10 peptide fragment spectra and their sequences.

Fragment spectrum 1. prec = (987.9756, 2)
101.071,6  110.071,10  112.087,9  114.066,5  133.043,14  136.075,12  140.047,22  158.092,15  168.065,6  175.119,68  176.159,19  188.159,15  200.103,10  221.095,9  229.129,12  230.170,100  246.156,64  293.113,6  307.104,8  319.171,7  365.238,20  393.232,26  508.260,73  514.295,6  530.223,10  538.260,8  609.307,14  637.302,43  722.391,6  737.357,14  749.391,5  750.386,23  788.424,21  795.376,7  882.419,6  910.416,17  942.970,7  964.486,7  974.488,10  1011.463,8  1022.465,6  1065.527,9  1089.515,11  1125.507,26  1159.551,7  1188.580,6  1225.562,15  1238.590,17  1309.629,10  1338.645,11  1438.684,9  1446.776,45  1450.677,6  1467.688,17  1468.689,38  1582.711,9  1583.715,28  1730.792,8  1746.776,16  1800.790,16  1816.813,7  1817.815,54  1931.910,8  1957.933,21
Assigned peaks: 175.119: y1, 246.156: y2, 538.260: y4, 737.357: y6, 964.486: y8, 1065.527: y9, 1225.562: y10, 1338.645: y11, 1467.688: y12, 1582.711: y13, 393.232: b1, 508.260: b2, 637.302: b3, 750.386: b4, 910.416: b5, 1011.463: b6, 1125.507: b7, 1238.590: b8, 1309.629: b9, 158.092: y1-NH3, 229.129: y2-NH3, 1583.715: b11-NH3, 365.238: a1, 609.307: a3, 722.391: a4, 882.419: a5, 200.103: internal-AQ, 293.113: internal-YE, 101.071: immonium Q, 112.087: immonium R-NH3, 133.043: immonium C(cam), 136.075: immonium Y, 230.170: whole tag
Potential peptides: {"[TMT6plex]-YDELC[Carbamidomethyl]TNIAQYEAR": 0.99}

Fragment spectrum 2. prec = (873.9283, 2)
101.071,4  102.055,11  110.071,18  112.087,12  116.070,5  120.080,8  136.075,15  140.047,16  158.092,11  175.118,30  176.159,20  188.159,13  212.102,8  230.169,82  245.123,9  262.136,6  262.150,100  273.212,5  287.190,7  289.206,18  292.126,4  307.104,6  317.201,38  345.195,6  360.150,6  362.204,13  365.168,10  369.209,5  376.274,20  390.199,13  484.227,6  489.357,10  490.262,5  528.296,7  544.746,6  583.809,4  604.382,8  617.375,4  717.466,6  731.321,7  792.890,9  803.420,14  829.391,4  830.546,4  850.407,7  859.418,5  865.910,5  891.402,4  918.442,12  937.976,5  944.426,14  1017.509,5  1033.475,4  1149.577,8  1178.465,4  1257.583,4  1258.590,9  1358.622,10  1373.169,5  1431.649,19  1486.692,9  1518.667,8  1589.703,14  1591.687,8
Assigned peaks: 175.118: y1, 262.150: y2, 490.262: y4, 803.420: y7, 918.442: y8, 1033.475: y9, 317.201: b1, 528.296: b3, 944.426: b6, 1257.583: b9, 158.092: y1-NH3, 245.123: y2-NH3, 360.150: y3-NH3, 289.206: a1, 102.055: immonium E, 112.087: immonium R-NH3, 230.169: whole tag
Potential peptides: {"[TMT6plex]-SPNWDDLAEIDSR": 0.99}

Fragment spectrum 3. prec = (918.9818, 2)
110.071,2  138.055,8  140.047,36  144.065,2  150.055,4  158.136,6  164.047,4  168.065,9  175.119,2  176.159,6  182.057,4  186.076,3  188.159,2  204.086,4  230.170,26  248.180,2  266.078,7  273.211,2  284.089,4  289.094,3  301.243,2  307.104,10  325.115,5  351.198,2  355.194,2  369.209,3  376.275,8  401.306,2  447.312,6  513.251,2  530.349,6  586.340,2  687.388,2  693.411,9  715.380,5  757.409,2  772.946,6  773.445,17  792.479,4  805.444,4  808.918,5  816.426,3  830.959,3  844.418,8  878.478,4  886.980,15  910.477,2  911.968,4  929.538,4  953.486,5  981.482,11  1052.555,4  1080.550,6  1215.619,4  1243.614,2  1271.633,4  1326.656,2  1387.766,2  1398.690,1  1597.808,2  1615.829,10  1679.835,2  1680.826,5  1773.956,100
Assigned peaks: 376.275: y1, 447.312: y2, 757.409: y4, 586.340: b3, 715.380: b4, 844.418: b5, 981.482: b6, 1080.550: b7, 1243.614: b8, 530.349: y3-CH4SO, 693.411: y4-CH4SO, 792.479: y5-CH4SO, 929.538: y6-CH4SO, 1326.656: b9-CH4SO, 687.388: a4, 816.426: a5, 953.486: a6, 1052.555: a7, 1215.619: a8, 886.980: prec-CH4SO^2, 110.071: immonium H, 230.170: whole tag
Potential peptides: {"[Acetyl]-ADK[TMT6plex]EEHVYM[Oxidation]AK[TMT6plex]": 0.90}

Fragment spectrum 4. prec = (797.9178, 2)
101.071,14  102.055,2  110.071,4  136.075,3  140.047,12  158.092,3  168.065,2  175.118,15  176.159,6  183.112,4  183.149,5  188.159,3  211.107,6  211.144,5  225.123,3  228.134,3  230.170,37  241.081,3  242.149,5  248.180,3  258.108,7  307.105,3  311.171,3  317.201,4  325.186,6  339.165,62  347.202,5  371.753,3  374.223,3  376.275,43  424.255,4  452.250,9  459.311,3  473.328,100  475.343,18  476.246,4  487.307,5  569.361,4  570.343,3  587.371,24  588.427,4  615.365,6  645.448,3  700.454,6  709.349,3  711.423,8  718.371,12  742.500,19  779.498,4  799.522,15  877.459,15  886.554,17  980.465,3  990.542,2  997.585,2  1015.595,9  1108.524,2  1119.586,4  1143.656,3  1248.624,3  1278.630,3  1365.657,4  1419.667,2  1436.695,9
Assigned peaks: 175.118: y1, 347.202: y3, 476.246: y4, 718.371: y6, 980.465: y8, 1108.524: y9, 1278.630: y11, 317.201: b1, 374.223: b2, 487.307: b3, 615.365: b4, 877.459: b6, 990.542: b7, 1119.586: b8, 1248.624: b9, 158.092: y1-NH3, 459.311: a3, 587.371: a4, 101.071: immonium Q, 102.055: immonium E, 230.170: whole tag
Potential peptides: {"[TMT6plex]-SGLQFDIEETAR": 0.90}

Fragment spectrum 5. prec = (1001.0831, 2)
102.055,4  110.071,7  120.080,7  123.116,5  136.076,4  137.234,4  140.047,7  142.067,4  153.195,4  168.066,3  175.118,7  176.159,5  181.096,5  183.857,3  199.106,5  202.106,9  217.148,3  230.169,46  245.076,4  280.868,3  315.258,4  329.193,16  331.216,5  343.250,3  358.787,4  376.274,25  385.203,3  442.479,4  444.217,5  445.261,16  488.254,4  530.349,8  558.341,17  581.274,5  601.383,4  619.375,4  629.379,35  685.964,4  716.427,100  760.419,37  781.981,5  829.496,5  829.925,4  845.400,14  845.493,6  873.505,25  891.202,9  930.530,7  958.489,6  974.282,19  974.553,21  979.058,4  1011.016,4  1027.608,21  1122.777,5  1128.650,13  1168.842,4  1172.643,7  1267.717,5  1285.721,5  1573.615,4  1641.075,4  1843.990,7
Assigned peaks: 376.274: y1, 619.375: y3, 716.427: y4, 1027.608: y7, 1128.650: y8, 331.216: b1, 445.261: b2, 558.341: b3, 629.379: b4, 760.419: b5, 873.505: b6, 974.553: b7, 1172.643: b9, 1285.721: b10, 1267.717: b10-H2O, 530.349: a3, 601.383: a4, 181.096: internal-TP-H2O, 199.106: internal-TP, 230.169: whole tag
Potential peptides: {"[TMT6plex]-TNLAMLTPTIPGWK[TMT6plex]": 0.99}

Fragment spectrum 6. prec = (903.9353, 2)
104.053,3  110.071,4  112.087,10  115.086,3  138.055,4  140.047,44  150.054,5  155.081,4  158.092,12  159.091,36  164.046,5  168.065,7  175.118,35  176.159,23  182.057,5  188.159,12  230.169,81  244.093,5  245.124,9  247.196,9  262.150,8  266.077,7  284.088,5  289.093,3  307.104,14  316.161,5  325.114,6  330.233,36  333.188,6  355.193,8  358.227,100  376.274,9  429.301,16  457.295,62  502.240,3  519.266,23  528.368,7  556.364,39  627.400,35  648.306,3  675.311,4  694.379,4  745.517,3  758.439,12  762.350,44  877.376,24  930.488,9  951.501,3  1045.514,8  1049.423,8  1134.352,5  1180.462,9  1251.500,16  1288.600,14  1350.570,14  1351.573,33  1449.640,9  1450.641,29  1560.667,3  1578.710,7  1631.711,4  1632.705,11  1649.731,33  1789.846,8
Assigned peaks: 175.118: y1, 262.150: y2, 333.188: y3, 519.266: y4, 648.306: y5, 762.350: y6, 877.376: y7, 1049.423: y9, 1180.462: y10, 1251.500: y11, 1350.570: y12, 1449.640: y13, 358.227: b1, 457.295: b2, 556.364: b3, 627.400: b4, 758.439: b5, 930.488: b7, 1045.514: b8, 1288.600: b10, 158.092: y1-NH3, 245.124: y2-NH3, 316.161: y3-NH3, 502.240: y4-NH3, 330.233: a1, 429.301: a2, 528.368: a3, 244.093: internal-NE, 104.053: immonium M, 112.087: immonium R-NH3, 159.091: immonium W, 230.169: whole tag
Potential peptides: {"[TMT6plex]-QVVAMGDDNEWASR": 0.99}

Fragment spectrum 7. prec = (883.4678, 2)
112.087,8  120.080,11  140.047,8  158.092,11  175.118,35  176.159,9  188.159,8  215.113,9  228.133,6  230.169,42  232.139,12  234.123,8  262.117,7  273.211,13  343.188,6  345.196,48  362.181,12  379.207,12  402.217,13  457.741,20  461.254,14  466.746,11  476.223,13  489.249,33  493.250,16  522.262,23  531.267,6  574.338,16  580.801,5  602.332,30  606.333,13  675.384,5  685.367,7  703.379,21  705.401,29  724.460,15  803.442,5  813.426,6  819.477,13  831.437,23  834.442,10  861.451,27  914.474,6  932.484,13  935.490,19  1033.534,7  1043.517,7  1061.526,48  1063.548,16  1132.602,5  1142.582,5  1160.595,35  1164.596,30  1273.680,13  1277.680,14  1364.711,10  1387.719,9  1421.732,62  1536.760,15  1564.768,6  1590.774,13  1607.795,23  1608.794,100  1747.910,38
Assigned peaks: 175.118: y1, 232.139: y2, 379.207: y3, 493.250: y4, 606.333: y5, 705.401: y6, 834.442: y7, 935.490: y8, 1063.548: y9, 1164.596: y10, 1277.680: y11, 1364.711: y12, 1421.732: y13, 345.196: b1, 402.217: b2, 489.249: b3, 602.332: b4, 703.379: b5, 831.437: b6, 932.484: b7, 1061.526: b8, 1160.595: b9, 1273.680: b10, 1387.719: b11, 158.092: y1-NH3, 215.113: y2-NH3, 362.181: y3-NH3, 476.223: y4-NH3, 685.367: b5-H2O, 813.426: b6-H2O, 914.474: b7-H2O, 1043.517: b8-H2O, 1142.582: b9-H2O, 461.254: a3, 574.338: a4, 675.384: a5, 803.442: a6, 1033.534: a8, 1132.602: a9, 228.133: internal-IN, 234.123: internal-NF-CO, 262.117: internal-NF, 112.087: immonium R-NH3, 120.080: immonium F, 230.169: whole tag
Potential peptides: {"[TMT6plex]-DGSLTQTEVINFGR": 0.99}

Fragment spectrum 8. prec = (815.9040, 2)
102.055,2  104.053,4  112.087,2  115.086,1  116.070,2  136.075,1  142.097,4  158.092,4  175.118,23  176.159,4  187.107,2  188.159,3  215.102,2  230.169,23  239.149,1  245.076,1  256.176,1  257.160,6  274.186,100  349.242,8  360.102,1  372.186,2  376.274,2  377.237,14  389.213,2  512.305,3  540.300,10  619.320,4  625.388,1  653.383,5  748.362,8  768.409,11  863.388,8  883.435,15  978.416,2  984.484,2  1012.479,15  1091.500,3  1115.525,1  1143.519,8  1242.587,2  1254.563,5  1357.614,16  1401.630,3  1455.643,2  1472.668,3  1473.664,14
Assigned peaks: 175.118: y1, 274.186: y2, 389.213: y3, 619.320: y5, 748.362: y6, 863.388: y7, 978.416: y8, 1091.500: y9, 1254.563: y10, 377.237: b1, 540.300: b2, 653.383: b3, 768.409: b4, 883.435: b5, 1012.479: b6, 1143.519: b7, 1242.587: b8, 1357.614: b9, 158.092: y1-NH3, 256.176: y2-H2O, 257.160: y2-NH3, 372.186: y3-NH3, 349.242: a1, 512.305: a2, 625.388: a3, 984.484: a6, 1115.525: a7, 187.107: internal-VD-CO, 215.102: internal-VD, 245.076: internal-DE, 360.102: internal-DDE, 102.055: immonium E, 104.053: immonium M, 112.087: immonium R-NH3, 136.075: immonium Y, 230.169: whole tag
Potential peptides: {"[TMT6plex]-FYLDDEMVDVR": 0.99}

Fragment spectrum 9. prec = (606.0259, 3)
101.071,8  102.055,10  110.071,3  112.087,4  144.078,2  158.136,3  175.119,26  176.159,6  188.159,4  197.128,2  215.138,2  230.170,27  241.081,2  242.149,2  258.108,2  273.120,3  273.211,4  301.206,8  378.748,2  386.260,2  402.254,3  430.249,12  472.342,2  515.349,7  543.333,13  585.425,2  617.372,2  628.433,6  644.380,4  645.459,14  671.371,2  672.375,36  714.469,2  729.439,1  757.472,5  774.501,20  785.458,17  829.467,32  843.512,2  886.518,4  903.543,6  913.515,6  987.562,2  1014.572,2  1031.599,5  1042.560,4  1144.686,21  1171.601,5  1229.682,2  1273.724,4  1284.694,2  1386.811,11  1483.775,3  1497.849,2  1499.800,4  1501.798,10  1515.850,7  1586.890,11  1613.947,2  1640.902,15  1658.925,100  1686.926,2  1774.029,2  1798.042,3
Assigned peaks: 175.119: y1, 645.459: y3, 774.501: y4, 903.543: y5, 1031.599: y6, 1144.686: y7, 1273.724: y8, 1386.811: y9, 1515.850: y10, 301.206: b1, 430.249: b2, 543.333: b3, 672.375: b4, 785.458: b5, 913.515: b6, 1042.560: b7, 1171.601: b8, 1284.694: b9, 628.433: y3-NH3, 757.472: y4-NH3, 378.748: y4-H2O^2, 886.518: y5-NH3, 1014.572: y6-NH3, 1497.849: y10-H2O, 273.211: a1, 402.254: a2, 644.380: a4, 242.149: internal-LQ, 258.108: internal-QE, 101.071: immonium Q, 102.055: immonium E, 112.087: immonium R-NH3, 230.170: whole tag
Potential peptides: {"[TMT6plex]-AELELQEEIK[TMT6plex]R": 0.99}

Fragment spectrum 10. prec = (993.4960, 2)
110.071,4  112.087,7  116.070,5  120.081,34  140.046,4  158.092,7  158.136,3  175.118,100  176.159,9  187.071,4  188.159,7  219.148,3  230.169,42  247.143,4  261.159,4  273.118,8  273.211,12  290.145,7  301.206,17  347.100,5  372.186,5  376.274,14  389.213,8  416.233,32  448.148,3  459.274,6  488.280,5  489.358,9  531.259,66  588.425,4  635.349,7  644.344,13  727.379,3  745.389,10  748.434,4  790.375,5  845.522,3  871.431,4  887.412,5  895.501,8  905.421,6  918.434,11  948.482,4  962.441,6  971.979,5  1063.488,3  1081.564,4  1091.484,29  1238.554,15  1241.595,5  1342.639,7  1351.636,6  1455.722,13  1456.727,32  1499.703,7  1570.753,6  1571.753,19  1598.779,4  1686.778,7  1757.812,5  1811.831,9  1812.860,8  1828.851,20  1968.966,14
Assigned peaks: 175.118: y1, 290.145: y2, 389.213: y3, 488.280: y4, 635.349: y5, 748.434: y6, 895.501: y7, 1081.564: y9, 1241.595: y10, 1342.639: y11, 1455.722: y12, 1570.753: y13, 301.206: b1, 416.233: b2, 531.259: b3, 644.344: b4, 745.389: b5, 905.421: b6, 962.441: b7, 1091.484: b8, 1238.554: b9, 1351.636: b10, 158.092: y1-NH3, 273.118: y2-NH3, 372.186: y3-NH3, 727.379: b5-H2O, 887.412: b6-H2O, 273.211: a1, 1063.488: a8, 187.071: internal-GE, 219.148: internal-FV-CO, 247.143: internal-FV, 261.159: internal-FI, 347.100: internal-C[Carbamidomethyl]GE, 448.148: internal-TC[Carbamidomethyl]GE, 112.087: immonium R-NH3, 120.081: immonium F, 230.169: whole tag
Potential peptides: {"[TMT6plex]-ADDLTC[Carbamidomethyl]GEFIFVVDR": 0.99}

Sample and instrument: The sample material stems from Nematostella vectensis. Enzyme: trypsin. Mass spectrometer: Q Exactive.